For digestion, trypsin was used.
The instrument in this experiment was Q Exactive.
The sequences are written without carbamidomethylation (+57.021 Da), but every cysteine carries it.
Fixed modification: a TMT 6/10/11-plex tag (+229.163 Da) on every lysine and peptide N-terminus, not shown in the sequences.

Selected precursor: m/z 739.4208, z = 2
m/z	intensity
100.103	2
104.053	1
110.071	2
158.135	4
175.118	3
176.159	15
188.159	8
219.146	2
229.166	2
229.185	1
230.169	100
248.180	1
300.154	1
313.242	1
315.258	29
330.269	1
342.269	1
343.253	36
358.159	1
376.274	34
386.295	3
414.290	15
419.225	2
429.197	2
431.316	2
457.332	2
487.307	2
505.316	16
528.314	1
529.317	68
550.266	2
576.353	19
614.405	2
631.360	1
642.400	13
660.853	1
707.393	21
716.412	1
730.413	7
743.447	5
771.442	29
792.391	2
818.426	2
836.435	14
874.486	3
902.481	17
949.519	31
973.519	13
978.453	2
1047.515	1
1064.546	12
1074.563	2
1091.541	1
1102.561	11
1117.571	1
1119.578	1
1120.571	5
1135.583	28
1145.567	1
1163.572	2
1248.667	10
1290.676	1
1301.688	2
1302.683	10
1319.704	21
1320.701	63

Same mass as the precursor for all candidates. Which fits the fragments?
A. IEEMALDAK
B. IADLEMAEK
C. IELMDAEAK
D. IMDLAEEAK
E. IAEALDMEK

The peptide is IADLEMAEK (B). Matched ions (b and y): 4 for A, 16 for B, 7 for C, 6 for D and 8 for E.

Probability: 0.99
Identified fragments:
104.053,imm M
230.169,whole tag
300.154,int ADL
315.258,a1
343.253,b1
358.159,int DLE
376.274,y1
386.295,a2
414.290,b2
429.197,int ADLE
487.307,y2-H2O
505.316,y2
529.317,b3
576.353,y3
614.405,a4
642.400,b4
707.393,y4
730.413,precursor-H2O^2
743.447,a5
771.442,b5
818.426,y5-H2O
836.435,y5
874.486,a6
902.481,b6
949.519,y6
973.519,b7
1047.515,y7-NH3
1064.546,y7
1074.563,a8
1102.561,b8
1117.571,y8-H2O
1135.583,y8